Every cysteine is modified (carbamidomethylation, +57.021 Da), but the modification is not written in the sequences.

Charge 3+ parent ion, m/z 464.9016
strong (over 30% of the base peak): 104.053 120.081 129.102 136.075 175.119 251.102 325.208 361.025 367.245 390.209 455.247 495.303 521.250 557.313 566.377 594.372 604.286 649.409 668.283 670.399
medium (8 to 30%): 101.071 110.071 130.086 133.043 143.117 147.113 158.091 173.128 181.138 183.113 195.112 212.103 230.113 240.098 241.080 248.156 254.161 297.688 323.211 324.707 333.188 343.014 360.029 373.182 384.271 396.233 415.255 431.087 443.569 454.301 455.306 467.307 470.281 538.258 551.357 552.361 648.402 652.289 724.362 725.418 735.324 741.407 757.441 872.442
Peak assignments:
m/z 101.071: imm Q
m/z 104.053: imm M
m/z 158.091: y1-17
m/z 175.119: y1
m/z 248.156: b4^2
m/z 254.161: b2
m/z 297.688: b5^2
m/z 333.188: y3
m/z 367.245: b3
m/z 373.182: y4-17
m/z 390.209: y4
m/z 443.569: parent-64^3
m/z 467.307: a4
m/z 495.303: b4
m/z 521.250: y5
m/z 566.377: a5
m/z 594.372: b5
m/z 652.289: y6
m/z 735.324: y7-64
m/z 741.407: b6
m/z 872.442: b7
Potential peptides:
- RPIQVM[Oxidation]MMGSAR, fair
- RPIQVMM[Oxidation]MGSAR, speculative
These differ only in where the modification sits.
From protein: Cyclin-dependent kinase inhibitor 2A (CDKN2A, P42771)
Taxon: Homo sapiens

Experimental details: The sample under study is from Homo sapiens. Conditions of this sample: material: cultured cells; fraction: HILIC fraction 12. The proteins were cleaved with trypsin. The peptide ions were fragmented by HCD.